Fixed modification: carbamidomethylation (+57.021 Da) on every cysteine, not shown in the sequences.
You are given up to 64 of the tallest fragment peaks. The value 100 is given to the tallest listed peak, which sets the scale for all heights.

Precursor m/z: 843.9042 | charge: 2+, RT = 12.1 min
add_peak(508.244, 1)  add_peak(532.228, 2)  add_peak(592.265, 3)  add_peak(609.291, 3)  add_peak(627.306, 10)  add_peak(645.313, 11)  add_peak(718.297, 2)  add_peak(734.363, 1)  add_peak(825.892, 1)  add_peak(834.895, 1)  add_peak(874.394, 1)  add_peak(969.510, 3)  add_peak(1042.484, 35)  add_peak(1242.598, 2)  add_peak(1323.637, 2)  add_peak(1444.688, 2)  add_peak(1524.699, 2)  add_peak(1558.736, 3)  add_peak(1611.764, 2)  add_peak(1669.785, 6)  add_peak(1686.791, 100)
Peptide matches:
1. GAGGTTSIPARPAGEGSGSG | 0.90
Modified residues: none
Formula: C67H111N23O28
Error: -1.8 ppm
Backbone bonds with an ion: 10 of 19
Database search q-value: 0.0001
Neutral mass: 1685.794 Da
Residues whose order the peaks leave open: G1-A2, P9-A10, P12-E15, G16-S17, G18-S19
Assigned peaks: b7 = 532.228; b8-H2O = 627.306; b8 = 645.313; y9 = 718.297; b17++ = 734.363; parent-H2O++ = 834.895; y10 = 874.394; b11 = 969.510; y12 = 1042.484; y14 = 1242.598; b15 = 1323.637; y16 = 1444.688; y18 = 1558.736; b19 = 1611.764; parent = 1686.791

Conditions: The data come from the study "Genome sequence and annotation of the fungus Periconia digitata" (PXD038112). Sample organism: Periconia digitata. Sample conditions: strain: Y3 (CNCM I-4278); material: mycelium. Protease for the digest: trypsin. Measurements were performed with timsTOF Pro as the instrument.